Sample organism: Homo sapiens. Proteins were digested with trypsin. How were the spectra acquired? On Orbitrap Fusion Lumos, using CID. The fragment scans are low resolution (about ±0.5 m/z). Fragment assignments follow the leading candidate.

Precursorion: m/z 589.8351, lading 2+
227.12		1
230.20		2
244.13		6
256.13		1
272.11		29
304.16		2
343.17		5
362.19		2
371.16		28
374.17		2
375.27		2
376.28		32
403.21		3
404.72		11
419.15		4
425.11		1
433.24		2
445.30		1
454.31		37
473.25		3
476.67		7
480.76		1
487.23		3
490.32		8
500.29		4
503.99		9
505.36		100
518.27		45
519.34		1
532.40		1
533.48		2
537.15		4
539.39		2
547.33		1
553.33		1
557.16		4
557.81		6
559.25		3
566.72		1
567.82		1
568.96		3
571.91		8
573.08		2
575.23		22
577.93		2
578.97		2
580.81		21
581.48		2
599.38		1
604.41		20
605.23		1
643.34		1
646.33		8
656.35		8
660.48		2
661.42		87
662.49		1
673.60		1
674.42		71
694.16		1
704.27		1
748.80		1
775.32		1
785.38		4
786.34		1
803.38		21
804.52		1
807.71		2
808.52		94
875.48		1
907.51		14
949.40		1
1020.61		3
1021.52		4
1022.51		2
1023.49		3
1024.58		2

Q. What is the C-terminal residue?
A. Lysine (K).

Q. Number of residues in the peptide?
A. Residue count: 9.

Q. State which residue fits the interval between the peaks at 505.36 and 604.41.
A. A residue mass of 99.07, that of valine (V), matches the observed gap of 99.05.

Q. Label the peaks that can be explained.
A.
mz,ion
376.28,y1
505.36,y2
604.41,y3
661.42,y4
808.52,y5
404.72,y5++
907.51,y6
454.31,y6++
503.99,y7++
272.11,b3
371.16,b4
518.27,b5
575.23,b6
674.42,b7
803.38,b8
487.23,y2-H2O
500.29,b5-H2O
656.35,b7-H2O
785.38,b8-H2O
244.13,a3
343.17,a4
490.32,a5
646.33,a7
580.81,prec-H2O++
519.34,b5 isotope
605.23,y3 isotope
662.49,y4 isotope
786.34,b8-H2O isotope
804.52,b8 isotope

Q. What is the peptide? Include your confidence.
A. DGVVFGVEK[TMT6plex]
How sure: 99%
Alternative assignments: none close